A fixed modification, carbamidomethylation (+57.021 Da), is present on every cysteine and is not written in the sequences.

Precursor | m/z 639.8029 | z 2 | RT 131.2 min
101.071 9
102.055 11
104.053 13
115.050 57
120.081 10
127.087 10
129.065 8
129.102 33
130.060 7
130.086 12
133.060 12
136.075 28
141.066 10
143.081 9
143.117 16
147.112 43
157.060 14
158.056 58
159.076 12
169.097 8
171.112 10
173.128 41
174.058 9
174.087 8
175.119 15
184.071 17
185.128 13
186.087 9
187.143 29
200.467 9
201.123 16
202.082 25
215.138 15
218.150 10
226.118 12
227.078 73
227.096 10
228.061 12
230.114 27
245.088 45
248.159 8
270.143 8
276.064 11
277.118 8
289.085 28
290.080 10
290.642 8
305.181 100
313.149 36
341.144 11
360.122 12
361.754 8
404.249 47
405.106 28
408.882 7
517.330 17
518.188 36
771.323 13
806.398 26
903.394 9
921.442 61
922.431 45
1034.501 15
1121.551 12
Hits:
- (carb)-NSLDCEIVSAK | 99%
Elemental formula: C51H87N15O21S
Calculated monoisotopic mass: 1277.5922 Da
Source protein: Adenylyl cyclase-associated protein 1 (CAP1, Q01518)
Observed mass: 1277.591 Da
Order not shown by the fragments: C5-E6
Fragment ions: y3 305.18, b2-H2O 227.08, y8 921.44, b1 158.06, y4 404.25, b2 245.09, y1 147.11, internal-LDCE 518.19, y1-H2O 129.10, internal-DCE 405.11, y7 806.40, y5 517.33, y2-NH3 201.12, y9 1034.50, internal-SA 159.08, y10 1121.55, y1-NH3 130.09, b2-NH3 228.06, b3-NH3 341.14, internal-DC 276.06, E immonium 102.06, internal-CE 290.08, y2 218.15, internal-SA-H2O 141.07, a1 130.06

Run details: The biological source of the sample is Homo sapiens. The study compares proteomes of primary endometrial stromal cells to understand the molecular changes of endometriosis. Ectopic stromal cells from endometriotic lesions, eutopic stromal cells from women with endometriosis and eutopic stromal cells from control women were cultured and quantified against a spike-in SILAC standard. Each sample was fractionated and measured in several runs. The sample: material: eutopic endometrial stromal cells; method: SILAC spike-in standard, Q Exactive LC-MS/MS. Enzyme: trypsin. Spectra were acquired by HCD fragmentation.